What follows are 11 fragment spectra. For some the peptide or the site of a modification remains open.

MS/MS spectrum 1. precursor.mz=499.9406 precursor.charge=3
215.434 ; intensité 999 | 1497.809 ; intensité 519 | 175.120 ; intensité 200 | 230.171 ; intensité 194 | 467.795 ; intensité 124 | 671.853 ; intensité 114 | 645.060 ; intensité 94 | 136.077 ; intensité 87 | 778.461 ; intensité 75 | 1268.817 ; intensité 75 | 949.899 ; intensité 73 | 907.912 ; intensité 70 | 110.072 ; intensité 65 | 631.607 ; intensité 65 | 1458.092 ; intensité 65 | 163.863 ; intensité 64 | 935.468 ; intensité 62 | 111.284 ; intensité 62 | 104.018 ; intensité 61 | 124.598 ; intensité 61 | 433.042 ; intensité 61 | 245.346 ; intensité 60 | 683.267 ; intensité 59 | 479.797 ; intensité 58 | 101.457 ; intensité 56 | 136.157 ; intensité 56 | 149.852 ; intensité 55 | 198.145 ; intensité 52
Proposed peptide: no peptide assigned
Measured neutral mass: 1496.800 Da

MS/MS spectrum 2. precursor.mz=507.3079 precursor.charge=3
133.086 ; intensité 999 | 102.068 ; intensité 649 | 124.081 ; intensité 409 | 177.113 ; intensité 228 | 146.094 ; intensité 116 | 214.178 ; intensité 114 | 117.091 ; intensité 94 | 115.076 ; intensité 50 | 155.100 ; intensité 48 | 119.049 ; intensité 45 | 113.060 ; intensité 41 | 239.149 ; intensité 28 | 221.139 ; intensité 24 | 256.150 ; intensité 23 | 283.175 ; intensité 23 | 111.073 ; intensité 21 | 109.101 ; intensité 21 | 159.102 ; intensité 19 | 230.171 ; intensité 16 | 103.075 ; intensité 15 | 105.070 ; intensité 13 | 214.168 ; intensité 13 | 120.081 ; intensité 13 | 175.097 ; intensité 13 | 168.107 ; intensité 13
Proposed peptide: unidentified
Measured neutral mass: 1518.902 Da

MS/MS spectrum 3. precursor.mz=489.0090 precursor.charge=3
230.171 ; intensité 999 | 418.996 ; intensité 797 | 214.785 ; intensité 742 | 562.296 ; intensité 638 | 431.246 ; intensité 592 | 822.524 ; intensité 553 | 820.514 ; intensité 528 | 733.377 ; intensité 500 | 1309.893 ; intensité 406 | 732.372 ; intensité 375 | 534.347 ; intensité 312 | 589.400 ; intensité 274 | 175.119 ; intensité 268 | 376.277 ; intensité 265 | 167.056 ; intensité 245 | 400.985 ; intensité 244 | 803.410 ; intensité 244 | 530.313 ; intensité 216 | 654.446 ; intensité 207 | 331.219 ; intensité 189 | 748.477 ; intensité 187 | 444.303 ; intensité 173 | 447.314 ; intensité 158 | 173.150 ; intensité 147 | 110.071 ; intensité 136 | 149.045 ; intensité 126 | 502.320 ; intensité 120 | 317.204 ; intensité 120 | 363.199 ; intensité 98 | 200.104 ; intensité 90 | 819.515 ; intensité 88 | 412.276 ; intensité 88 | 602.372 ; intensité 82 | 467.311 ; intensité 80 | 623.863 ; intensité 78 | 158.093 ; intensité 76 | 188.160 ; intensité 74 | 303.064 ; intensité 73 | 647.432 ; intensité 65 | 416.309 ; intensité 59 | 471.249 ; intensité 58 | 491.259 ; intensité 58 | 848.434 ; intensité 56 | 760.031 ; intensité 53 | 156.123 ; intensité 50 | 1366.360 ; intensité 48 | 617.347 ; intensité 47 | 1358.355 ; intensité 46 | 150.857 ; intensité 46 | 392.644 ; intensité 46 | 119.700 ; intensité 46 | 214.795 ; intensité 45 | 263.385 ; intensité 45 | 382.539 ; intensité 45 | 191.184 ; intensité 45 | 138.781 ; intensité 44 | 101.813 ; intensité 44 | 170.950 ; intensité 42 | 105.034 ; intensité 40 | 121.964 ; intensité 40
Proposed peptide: no confident match
Measured neutral mass: 1464.005 Da

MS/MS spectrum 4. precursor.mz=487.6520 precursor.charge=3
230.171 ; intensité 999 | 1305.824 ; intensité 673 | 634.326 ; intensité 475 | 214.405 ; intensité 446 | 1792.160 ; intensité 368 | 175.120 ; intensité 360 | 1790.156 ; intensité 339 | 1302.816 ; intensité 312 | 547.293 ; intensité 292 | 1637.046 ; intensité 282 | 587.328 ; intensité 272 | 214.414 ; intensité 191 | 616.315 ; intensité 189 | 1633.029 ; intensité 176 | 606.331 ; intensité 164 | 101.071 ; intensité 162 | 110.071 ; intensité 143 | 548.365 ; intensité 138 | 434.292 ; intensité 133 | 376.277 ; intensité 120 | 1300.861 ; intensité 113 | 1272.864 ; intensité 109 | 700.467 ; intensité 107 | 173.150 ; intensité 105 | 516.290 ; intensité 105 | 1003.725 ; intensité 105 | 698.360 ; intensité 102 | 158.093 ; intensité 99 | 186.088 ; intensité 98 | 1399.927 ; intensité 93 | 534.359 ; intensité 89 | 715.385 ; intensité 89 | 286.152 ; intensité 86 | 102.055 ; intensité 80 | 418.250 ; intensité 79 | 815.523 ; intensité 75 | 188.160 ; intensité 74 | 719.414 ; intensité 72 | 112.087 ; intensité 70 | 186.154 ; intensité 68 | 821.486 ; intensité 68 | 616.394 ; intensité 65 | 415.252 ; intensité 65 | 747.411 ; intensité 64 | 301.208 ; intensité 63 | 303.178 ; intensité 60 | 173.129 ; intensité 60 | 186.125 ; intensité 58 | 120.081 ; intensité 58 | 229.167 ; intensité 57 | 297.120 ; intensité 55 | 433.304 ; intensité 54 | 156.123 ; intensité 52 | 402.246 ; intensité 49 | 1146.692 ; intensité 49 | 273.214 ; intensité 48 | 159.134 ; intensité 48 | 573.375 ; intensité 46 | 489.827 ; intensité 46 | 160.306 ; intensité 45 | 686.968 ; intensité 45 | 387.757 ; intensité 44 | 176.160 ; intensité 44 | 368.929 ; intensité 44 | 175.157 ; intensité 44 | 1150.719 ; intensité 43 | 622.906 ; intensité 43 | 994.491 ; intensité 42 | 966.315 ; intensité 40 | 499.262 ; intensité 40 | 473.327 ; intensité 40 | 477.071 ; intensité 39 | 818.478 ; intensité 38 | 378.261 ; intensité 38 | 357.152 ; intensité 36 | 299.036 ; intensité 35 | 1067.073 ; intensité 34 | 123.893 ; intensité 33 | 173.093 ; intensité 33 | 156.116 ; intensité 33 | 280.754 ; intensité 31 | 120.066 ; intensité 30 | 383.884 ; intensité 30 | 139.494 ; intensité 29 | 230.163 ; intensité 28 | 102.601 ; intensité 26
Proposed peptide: no reliable match
Measured neutral mass: 1459.934 Da

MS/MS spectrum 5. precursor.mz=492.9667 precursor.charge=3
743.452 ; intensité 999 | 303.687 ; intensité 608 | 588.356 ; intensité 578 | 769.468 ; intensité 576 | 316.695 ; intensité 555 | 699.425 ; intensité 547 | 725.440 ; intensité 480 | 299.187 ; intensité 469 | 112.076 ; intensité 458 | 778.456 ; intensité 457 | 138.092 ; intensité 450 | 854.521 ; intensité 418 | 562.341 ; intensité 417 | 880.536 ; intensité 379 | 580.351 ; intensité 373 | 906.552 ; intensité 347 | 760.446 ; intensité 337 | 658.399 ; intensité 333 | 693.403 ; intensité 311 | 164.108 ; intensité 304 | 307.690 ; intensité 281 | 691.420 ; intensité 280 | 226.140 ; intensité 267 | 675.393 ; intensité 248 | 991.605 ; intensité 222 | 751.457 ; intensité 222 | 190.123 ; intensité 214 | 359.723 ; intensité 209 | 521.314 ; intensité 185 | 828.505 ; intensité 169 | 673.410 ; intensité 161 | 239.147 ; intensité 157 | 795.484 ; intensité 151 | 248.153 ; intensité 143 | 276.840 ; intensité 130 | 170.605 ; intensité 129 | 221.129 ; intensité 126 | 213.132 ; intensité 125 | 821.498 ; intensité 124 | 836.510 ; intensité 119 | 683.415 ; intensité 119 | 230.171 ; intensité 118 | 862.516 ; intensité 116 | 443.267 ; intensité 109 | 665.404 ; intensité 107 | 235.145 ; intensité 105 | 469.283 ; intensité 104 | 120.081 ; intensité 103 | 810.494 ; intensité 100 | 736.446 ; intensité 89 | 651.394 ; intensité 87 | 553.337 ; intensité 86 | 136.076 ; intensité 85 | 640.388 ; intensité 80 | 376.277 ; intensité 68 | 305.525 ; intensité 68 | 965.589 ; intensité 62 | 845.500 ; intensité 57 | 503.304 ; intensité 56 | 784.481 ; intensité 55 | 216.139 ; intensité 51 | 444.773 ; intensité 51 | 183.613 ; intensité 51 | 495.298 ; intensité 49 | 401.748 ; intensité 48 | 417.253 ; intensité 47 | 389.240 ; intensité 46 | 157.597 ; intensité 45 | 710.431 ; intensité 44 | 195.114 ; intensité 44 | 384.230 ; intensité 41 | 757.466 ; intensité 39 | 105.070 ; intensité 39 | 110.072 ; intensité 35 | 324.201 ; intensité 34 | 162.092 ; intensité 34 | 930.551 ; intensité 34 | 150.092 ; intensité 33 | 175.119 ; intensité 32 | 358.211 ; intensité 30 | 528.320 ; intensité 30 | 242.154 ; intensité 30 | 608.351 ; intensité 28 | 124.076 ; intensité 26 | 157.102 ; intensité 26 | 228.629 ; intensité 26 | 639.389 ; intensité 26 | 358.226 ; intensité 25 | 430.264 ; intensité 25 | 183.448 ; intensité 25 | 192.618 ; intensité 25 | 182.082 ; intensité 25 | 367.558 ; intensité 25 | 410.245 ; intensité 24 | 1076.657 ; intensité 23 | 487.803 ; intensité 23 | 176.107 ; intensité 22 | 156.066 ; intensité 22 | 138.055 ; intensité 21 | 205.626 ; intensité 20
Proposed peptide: not identified
Measured neutral mass: 1475.878 Da

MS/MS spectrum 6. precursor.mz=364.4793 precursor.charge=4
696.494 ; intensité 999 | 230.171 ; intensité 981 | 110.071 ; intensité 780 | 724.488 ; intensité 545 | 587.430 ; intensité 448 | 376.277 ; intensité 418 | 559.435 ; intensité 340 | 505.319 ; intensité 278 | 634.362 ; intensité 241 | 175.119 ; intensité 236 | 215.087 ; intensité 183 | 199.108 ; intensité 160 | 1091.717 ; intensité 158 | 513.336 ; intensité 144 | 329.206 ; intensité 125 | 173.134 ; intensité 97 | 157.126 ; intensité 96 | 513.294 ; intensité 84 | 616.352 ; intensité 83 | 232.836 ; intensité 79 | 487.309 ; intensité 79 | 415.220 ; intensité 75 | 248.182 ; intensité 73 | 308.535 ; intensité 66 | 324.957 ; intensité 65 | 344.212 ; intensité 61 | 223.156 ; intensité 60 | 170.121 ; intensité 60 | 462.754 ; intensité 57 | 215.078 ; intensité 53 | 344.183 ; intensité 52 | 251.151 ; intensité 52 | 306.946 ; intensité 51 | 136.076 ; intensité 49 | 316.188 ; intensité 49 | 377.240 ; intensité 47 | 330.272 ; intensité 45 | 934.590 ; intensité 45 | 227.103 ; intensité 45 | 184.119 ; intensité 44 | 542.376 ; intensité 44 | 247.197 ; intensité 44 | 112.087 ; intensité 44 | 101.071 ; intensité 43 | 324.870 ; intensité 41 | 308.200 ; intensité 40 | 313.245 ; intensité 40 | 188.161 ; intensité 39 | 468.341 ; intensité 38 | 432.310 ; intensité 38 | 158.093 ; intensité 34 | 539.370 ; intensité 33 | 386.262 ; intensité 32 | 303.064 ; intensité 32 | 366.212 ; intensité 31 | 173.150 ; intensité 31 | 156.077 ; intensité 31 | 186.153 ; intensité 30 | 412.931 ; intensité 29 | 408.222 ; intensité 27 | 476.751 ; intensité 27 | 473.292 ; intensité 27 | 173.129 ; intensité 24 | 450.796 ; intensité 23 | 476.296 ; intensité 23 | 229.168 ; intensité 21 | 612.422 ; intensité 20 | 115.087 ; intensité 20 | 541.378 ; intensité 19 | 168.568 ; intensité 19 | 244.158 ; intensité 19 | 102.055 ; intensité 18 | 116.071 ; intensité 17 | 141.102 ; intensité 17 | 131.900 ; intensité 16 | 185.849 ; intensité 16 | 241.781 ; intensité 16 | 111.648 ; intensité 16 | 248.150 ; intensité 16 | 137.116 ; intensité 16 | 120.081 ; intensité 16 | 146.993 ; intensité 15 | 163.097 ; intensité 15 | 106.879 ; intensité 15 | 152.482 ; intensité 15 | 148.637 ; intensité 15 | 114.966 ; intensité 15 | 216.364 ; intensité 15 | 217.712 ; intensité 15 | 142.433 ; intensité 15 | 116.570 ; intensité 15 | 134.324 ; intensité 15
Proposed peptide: no reliable match
Measured neutral mass: 1453.888 Da

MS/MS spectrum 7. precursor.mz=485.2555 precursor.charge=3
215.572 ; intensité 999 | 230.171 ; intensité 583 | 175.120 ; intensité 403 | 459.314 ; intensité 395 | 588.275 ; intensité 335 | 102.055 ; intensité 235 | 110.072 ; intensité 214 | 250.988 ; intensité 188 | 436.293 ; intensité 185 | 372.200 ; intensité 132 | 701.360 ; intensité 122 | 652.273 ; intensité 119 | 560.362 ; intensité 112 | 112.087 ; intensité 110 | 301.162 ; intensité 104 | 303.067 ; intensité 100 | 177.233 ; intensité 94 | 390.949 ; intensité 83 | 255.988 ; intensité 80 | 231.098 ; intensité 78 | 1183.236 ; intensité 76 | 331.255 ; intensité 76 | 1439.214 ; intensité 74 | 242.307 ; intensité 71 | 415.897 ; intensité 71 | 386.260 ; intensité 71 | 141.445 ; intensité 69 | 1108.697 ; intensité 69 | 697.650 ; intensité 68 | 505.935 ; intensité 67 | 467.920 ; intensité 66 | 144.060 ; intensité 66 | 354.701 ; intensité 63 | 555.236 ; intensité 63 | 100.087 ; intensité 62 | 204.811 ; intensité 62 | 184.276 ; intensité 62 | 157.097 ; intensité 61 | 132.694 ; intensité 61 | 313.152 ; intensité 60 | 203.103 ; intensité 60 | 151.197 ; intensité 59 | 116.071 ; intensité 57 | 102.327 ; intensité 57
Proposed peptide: no confident match
Measured neutral mass: 1452.745 Da

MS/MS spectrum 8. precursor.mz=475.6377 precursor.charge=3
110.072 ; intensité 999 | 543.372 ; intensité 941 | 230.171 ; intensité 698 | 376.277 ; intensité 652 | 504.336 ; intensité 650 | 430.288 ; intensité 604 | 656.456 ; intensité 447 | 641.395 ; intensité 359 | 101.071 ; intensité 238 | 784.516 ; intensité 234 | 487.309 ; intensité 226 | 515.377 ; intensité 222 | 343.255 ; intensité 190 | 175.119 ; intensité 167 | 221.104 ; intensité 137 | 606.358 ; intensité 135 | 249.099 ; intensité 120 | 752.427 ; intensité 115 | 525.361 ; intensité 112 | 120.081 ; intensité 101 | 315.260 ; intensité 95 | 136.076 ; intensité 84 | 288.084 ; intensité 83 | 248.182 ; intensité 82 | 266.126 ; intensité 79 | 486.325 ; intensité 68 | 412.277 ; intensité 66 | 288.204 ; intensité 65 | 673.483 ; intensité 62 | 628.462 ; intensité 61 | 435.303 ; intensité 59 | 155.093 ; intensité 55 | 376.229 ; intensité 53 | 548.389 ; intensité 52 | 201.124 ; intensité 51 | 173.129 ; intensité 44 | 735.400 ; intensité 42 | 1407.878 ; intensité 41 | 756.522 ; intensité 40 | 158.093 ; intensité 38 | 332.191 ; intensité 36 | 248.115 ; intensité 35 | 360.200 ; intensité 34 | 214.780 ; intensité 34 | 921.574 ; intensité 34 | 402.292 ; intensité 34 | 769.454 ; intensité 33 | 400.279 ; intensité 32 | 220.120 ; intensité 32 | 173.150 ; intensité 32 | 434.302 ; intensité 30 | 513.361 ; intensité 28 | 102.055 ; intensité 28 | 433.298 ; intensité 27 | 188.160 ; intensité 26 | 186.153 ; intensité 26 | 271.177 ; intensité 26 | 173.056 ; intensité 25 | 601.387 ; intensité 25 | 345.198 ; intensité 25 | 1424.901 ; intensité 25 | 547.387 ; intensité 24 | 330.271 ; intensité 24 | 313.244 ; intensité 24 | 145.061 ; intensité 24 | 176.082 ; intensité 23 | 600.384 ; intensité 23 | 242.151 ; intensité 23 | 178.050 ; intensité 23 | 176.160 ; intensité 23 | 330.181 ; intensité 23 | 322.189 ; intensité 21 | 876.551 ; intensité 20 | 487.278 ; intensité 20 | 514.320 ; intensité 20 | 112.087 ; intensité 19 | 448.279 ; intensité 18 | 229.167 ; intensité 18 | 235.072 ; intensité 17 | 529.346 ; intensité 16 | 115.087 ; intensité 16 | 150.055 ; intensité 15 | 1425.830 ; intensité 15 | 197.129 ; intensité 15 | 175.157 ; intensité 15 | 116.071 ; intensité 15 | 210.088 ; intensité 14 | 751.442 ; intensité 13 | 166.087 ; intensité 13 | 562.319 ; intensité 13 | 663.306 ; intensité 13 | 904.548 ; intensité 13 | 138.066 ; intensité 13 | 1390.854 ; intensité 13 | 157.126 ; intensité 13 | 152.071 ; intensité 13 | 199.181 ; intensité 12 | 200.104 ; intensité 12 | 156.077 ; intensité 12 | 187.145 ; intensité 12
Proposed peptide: [TMT6plex]-ISLIQHQK[TMT6plex]
Conf.: 98%
Molecular formula: C59[13C]8H115N15[15N]2O16 | Monoisotopic mass: 1423.8917 Da | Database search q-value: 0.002 | Species: Homo sapiens | Measured neutral mass: 1423.891 Da | Order taken from the database: none
What each peak is: Q immonium at 101.071, H immonium at 110.072, SL-CO internal at 173.129, SL internal at 201.124, whole tag at 230.171, IQ internal at 242.151, QH internal at 266.126, a1 at 315.260, b1 at 343.255, y1 at 376.277, a2 at 402.292, b2-H2O at 412.277, b2 at 430.288, y2-H2O at 486.325, y2-NH3 at 487.309, y2 at 504.336, a3 at 515.377, b3-H2O at 525.361, b3 at 543.372, a4 at 628.462, y3 at 641.395, b4 at 656.456, y4-H2O at 751.442, y4-NH3 at 752.427, a5 at 756.522, y4 at 769.454, b5 at 784.516, b6-NH3 at 904.548, b6 at 921.574, prec at 1424.901

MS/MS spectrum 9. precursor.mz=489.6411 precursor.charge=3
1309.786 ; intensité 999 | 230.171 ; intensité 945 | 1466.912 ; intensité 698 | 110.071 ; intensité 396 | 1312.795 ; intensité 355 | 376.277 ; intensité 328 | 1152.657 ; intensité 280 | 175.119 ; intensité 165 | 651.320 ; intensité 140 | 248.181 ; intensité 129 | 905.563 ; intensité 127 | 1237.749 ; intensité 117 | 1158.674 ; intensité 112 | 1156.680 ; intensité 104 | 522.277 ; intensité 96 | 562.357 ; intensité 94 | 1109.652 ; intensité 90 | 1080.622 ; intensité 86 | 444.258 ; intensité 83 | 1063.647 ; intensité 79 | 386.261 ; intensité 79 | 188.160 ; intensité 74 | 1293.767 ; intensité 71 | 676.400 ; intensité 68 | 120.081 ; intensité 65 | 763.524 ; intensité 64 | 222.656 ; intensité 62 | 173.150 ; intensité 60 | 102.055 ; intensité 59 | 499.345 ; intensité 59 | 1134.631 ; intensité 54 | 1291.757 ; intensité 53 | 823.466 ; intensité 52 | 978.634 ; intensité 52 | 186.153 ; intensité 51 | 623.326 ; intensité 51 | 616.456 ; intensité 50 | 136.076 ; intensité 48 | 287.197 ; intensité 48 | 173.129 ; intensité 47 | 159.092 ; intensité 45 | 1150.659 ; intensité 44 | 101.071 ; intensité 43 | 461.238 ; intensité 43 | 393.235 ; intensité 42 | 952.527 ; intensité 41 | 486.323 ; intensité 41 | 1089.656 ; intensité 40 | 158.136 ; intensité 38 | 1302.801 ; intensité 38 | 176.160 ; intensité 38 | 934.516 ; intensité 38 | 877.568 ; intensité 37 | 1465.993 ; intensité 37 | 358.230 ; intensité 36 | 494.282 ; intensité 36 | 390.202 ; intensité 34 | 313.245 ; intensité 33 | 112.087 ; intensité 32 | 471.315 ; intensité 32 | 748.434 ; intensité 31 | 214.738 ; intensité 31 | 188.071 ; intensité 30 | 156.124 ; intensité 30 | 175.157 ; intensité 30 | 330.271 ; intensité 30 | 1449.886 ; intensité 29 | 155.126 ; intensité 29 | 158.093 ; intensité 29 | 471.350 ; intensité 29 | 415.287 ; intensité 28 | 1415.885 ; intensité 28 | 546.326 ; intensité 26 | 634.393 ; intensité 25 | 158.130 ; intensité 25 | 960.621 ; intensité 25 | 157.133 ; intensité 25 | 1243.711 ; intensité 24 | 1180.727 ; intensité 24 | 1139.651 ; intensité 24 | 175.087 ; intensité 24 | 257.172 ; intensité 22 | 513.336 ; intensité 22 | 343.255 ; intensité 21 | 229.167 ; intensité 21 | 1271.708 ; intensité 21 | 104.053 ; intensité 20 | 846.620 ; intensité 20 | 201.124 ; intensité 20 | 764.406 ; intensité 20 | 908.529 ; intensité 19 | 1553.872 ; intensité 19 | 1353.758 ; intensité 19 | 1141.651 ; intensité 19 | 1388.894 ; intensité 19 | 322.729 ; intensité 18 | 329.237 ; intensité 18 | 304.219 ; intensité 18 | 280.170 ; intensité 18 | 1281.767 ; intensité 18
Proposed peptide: [TMT6plex]-GK[TMT6plex]GGFWK[TMT6plex]
Conf.: 35%
Measured neutral mass: 1465.901 Da
What each peak is: F immonium at 120.081, W immonium at 159.092, whole tag at 230.171, b2^2 at 322.729, y1 at 376.277, b6^2 at 546.326, y2 at 562.357, a2 at 616.456, y4-H2O at 748.434, y5 at 823.466, a5 at 877.568, b5 at 905.563, y6 at 1180.727, prec at 1466.912

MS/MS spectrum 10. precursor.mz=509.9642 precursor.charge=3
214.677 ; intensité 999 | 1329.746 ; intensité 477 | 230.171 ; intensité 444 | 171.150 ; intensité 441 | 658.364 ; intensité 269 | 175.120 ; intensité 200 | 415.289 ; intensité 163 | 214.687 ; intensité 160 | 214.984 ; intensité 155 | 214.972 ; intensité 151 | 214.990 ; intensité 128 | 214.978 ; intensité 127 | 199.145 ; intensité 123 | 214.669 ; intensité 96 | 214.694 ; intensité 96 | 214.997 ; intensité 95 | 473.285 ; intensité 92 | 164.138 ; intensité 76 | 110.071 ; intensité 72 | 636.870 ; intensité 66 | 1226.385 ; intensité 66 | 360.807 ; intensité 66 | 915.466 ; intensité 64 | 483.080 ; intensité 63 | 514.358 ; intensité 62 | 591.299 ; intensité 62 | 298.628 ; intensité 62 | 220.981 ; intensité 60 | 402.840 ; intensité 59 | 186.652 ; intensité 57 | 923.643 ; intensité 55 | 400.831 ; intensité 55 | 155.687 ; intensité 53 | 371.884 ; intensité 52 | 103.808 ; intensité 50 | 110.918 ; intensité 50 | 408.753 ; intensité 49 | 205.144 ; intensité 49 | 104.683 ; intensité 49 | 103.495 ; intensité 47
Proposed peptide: unassigned
Measured neutral mass: 1526.871 Da

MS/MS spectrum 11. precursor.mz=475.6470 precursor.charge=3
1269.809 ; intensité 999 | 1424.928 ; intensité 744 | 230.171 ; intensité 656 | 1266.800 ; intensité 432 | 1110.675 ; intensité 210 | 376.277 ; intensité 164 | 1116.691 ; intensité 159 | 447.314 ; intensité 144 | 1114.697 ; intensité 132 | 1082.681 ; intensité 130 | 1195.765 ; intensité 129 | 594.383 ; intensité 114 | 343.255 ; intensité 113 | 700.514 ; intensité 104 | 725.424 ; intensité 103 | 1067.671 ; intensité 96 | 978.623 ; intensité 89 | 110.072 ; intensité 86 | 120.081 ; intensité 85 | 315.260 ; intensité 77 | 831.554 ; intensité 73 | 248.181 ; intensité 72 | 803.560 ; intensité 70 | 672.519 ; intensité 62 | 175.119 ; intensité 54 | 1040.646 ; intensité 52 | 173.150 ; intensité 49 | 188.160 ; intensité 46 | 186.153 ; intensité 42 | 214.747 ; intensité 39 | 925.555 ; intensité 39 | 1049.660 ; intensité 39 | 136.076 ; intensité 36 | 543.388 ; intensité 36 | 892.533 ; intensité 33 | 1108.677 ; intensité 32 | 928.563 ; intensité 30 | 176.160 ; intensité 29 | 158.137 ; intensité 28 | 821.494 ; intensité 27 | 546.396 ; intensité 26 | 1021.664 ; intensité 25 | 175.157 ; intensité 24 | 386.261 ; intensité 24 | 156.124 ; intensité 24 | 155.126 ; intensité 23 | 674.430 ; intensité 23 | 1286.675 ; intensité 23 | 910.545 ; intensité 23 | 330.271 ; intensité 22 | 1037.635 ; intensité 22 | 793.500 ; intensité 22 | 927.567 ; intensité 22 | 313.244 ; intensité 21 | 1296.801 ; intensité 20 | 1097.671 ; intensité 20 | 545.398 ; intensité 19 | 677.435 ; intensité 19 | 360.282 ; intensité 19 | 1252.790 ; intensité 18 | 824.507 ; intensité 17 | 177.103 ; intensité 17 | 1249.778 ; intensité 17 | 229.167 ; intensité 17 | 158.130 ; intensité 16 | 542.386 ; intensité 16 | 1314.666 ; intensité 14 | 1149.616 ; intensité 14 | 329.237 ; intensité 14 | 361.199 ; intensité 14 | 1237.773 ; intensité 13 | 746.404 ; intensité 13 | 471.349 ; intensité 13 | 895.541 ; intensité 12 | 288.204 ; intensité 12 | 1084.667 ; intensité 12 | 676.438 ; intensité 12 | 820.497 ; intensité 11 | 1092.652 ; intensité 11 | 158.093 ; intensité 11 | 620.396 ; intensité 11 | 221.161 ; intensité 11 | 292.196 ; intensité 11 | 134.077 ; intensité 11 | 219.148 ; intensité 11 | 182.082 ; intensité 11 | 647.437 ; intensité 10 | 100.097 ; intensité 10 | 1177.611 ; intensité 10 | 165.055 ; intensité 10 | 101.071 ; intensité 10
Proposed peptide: no reliable match
Measured neutral mass: 1423.919 Da

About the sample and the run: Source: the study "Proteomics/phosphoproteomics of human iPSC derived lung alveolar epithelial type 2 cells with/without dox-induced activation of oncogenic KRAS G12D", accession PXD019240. The sample comes from Homo sapiens. Proteins were cut into peptides with trypsin. The measurements were made on Q Exactive HF-X. The software merged each recognised isotope cluster into one peak at charge 1.